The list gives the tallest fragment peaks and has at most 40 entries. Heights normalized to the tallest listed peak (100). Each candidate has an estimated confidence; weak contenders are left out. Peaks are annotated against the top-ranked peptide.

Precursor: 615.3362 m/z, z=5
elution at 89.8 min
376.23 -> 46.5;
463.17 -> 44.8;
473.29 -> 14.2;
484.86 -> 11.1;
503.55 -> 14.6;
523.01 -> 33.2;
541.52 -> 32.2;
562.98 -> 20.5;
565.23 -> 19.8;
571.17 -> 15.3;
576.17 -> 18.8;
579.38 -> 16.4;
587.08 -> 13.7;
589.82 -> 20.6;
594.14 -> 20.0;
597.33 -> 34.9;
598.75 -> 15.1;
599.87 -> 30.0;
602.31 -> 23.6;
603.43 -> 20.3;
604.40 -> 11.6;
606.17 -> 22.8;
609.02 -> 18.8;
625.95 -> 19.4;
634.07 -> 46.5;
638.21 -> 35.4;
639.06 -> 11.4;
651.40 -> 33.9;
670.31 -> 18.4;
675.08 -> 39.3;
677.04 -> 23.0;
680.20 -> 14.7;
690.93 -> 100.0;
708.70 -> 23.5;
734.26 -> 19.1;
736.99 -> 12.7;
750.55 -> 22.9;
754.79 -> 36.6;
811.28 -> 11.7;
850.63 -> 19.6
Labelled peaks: y1 376.23, y2 523.01, y14++ 811.28, b13++ 754.79, b4-H2O or y3-H2O 576.17, y3 or b4 594.14
Best candidate: [+229.1629]-LHGGTPANFLDVGGGATVQQVTEAFK[+229.1629] - 90%
Theoretical neutral mass: 3071.6446 Da | Explained intensity: 17% | Bonds covered: 4 of 25 | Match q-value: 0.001 | Neutral mass: 3071.645 Da | Order not fixed by the main ion series: L1-V12, G14-A24

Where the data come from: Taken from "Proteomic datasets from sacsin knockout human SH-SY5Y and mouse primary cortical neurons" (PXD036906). The sample was obtained from Mus musculus. The sample was digested using trypsin. Ions fragmented via CID. Low-resolution MS/MS; allow 0.5 m/z on fragment masses.